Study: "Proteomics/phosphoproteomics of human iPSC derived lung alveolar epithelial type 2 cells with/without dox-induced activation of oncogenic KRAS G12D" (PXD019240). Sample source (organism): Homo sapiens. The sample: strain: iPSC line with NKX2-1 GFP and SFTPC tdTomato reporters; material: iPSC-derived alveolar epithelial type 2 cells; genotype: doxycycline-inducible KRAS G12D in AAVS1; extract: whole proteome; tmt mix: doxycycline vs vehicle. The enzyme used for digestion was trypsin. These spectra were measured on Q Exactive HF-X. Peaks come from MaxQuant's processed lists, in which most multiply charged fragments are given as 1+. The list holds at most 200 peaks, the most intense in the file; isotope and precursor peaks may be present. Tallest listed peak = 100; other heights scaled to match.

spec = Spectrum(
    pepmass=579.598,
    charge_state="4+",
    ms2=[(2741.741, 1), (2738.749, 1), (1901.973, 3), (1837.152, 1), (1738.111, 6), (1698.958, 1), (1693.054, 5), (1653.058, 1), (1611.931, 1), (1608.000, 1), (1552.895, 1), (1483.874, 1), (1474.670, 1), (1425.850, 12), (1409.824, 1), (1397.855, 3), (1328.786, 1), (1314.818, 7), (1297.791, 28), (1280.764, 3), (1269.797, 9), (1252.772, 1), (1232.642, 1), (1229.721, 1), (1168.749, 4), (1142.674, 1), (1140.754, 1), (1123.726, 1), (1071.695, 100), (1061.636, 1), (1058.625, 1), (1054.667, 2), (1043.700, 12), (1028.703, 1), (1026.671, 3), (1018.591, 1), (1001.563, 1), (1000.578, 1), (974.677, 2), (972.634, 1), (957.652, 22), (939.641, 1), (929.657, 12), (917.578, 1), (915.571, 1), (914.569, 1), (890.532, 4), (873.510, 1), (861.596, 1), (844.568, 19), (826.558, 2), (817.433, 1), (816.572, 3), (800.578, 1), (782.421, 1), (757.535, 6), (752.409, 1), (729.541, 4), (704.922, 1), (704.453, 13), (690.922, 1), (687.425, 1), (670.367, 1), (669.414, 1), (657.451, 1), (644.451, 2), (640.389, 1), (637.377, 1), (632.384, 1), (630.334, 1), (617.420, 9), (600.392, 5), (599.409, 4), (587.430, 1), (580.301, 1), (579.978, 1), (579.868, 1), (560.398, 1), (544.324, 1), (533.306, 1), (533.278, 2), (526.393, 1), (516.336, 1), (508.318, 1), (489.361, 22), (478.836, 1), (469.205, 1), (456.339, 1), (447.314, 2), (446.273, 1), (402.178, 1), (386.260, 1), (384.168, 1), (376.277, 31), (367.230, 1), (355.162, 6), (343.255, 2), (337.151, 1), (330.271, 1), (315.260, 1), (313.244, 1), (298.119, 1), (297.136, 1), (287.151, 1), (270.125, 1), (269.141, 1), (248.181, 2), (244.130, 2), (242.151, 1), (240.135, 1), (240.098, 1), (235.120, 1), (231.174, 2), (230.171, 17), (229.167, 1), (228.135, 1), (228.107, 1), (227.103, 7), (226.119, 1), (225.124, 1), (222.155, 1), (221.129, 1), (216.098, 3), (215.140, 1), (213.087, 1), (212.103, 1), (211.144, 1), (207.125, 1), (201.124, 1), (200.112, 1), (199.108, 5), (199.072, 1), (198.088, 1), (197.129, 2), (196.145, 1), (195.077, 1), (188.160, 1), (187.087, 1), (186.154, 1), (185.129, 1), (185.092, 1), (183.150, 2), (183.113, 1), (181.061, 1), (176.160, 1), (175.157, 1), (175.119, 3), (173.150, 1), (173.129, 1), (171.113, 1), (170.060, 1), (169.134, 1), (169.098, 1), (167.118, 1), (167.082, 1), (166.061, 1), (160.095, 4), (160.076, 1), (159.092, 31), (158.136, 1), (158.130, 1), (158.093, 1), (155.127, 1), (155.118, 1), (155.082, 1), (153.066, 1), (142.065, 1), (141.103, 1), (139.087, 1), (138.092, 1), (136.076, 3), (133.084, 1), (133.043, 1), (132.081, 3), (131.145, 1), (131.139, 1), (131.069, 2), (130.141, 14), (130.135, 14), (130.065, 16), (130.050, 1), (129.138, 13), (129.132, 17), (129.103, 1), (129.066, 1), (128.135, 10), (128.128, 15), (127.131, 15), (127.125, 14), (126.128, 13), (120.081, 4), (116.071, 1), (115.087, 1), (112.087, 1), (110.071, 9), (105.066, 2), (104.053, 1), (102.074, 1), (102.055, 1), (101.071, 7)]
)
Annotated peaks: 376.28 y1, 489.36 y2, 617.42 y3, 704.45 y4, 890.53 y5, 1018.59 y6, 587.43 b1, 644.45 b2, 757.54 b3, 844.57 b4, 957.65 b5, 1071.70 b6, 1168.75 b7, 1297.79 b8, 1425.85 b9, 1611.93 b10, 1698.96 b11, 599.41 y3-H2O, 600.39 y3-NH3, 687.43 y4-NH3, 873.51 y5-NH3, 1000.58 y6-H2O, 1001.56 y6-NH3, 826.56 b4-H2O, 939.64 b5-H2O, 1054.67 b6-NH3, 1280.76 b8-NH3, 640.39 b8-H2O++, 704.92 b9-NH3++, 729.54 a3, 816.57 a4, 929.66 a5, 1043.70 a6, 1140.75 a7, 1269.80 a8, 1397.86 a9, 171.11 internal GI, 173.13 internal IS-CO, 183.11 internal IS-H2O, 198.09 internal SQ-H2O, 199.11 internal PE-CO, 201.12 internal IS, 212.10 internal NP, 216.10 internal SQ, 227.10 internal PE, 228.14 internal LN, 242.15 internal QL, 337.15 internal PEQ-H2O, 355.16 internal PEQ, 384.17 internal QWS-H2O, 402.18 internal QWS, 469.21 internal NPEQ, 101.07 imm(Q), 102.06 imm(E), 159.09 imm(W), 230.17 whole tag, 126.13 reporter ion, 127.13 reporter ion, 127.13 reporter ion, 128.13 reporter ion, 128.14 reporter ion, 129.13 reporter ion, 129.14 reporter ion, 130.14 reporter ion, 130.14 reporter ion, 131.14 reporter ion, 131.15 reporter ion, 102.07 imm(Q) isotope, 160.10 imm(W) isotope, 200.11 internal PE-CO isotope, 228.11 internal PE isotope, 231.17 whole tag isotope
Best candidate: [TMT6plex]-K[TMT6plex]GISLNPEQWSQLK[TMT6plex]
Posterior probability: 0.99
Modifications: a TMT 6/10/11-plex tag on the N-terminus, a TMT 6/10/11-plex tag on K1 and a TMT 6/10/11-plex tag on K14
Elemental formula: C97[13C]12H178N23[15N]3O28
Theoretical neutral mass: 2314.3618 Da
Intensity explained: 79%
Protein: Activated RNA polymerase II transcriptional coactivator p15 (SUB1, P53999)
Species: Homo sapiens
Residues the ladder does not order: none